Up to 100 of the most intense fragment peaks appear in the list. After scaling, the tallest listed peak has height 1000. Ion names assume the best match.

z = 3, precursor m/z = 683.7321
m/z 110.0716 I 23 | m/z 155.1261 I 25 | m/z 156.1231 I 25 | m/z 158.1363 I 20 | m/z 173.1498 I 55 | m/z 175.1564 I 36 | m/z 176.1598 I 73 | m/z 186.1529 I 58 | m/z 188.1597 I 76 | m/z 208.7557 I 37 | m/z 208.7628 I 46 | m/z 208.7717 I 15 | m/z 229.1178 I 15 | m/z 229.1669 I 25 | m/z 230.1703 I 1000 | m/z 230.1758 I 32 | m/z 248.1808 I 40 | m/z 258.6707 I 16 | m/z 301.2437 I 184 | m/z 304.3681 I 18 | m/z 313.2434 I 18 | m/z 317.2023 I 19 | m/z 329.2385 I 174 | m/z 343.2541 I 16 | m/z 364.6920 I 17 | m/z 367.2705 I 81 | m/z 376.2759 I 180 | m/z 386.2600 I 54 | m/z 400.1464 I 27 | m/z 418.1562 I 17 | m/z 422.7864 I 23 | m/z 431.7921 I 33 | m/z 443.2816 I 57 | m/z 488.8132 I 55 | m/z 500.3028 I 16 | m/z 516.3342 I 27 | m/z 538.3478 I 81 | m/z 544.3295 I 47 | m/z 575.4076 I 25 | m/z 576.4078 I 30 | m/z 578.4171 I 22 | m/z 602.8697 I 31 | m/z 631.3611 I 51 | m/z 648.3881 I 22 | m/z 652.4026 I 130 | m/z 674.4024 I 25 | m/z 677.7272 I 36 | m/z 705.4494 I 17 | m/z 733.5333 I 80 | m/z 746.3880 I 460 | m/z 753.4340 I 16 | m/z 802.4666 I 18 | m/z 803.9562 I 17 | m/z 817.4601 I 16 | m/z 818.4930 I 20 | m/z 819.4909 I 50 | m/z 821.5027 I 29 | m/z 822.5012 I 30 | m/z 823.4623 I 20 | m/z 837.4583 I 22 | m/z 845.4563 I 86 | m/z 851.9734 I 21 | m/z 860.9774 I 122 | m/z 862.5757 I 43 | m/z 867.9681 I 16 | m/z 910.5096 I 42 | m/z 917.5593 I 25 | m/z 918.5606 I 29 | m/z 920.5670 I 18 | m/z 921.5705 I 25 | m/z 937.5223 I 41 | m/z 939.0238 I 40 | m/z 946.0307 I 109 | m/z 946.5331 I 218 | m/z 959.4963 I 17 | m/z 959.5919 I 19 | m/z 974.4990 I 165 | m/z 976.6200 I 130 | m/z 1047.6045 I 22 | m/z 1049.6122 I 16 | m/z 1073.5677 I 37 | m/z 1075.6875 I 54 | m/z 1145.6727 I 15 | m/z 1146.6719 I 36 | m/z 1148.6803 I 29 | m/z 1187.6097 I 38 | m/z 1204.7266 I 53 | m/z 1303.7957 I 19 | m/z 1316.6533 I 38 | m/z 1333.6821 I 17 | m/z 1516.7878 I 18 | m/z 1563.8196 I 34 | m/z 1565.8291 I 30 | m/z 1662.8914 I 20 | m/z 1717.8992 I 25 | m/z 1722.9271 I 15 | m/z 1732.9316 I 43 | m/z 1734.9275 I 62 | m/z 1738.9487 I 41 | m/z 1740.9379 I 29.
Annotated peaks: 376.2759 y1 | 733.5333 y2 | 367.2705 y2^2+ | 862.5757 y3 | 431.7921 y3^2+ | 976.6200 y4 | 488.8132 y4^2+ | 1075.6875 y5 | 538.3478 y5^2+ | 1204.7266 y6 | 602.8697 y6^2+ | 1303.7957 y7 | 652.4026 y7^2+ | 753.4340 y9^2+ | 803.9562 y10^2+ | 860.9774 y12^2+ | 329.2385 b1 | 386.2600 b2 | 443.2816 b3 | 544.3295 b4 | 631.3611 b5 | 746.3880 b6 | 845.4563 b7 | 974.4990 b8 | 1073.5677 b9 | 1187.6097 b10 | 1316.6533 b11 | 837.4583 b12^2+ | 422.7864 y3-H2O^2+ | 959.5919 y4-NH3 | 823.4623 y11-H2O^2+ | 851.9734 y12-H2O^2+ | 301.2437 a1 | 516.3342 a4 | 817.4601 a7 | 677.7272 prec-H2O^3+ | 229.1178 VE internal | 230.1703 whole tag
What it could be: {"(tmt)-VGGTSDVEVNEK(tmt)K(tmt)": "almost certain"}
PTMs: a TMT 6/10/11-plex tag on the N-terminus, a TMT 6/10/11-plex tag on K12 and a TMT 6/10/11-plex tag on K13
Calculated monoisotopic mass: 2048.1722 Da
Mass error: +1.1 ppm
Explained intensity: 64%
Cleavages seen: 12 of 12
Organism: Homo sapiens
Stretches of unproven order: none

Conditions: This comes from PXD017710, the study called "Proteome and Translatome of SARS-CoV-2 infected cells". The sample under study is from Homo sapiens. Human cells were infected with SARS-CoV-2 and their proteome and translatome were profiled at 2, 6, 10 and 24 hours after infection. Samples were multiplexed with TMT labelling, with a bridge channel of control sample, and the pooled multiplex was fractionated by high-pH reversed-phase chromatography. Experimental condition: run type: fraction series; material: cells; fraction: 4. Proteins were digested with trypsin. Fragment spectra were generated by HCD and measured on Q Exactive HF.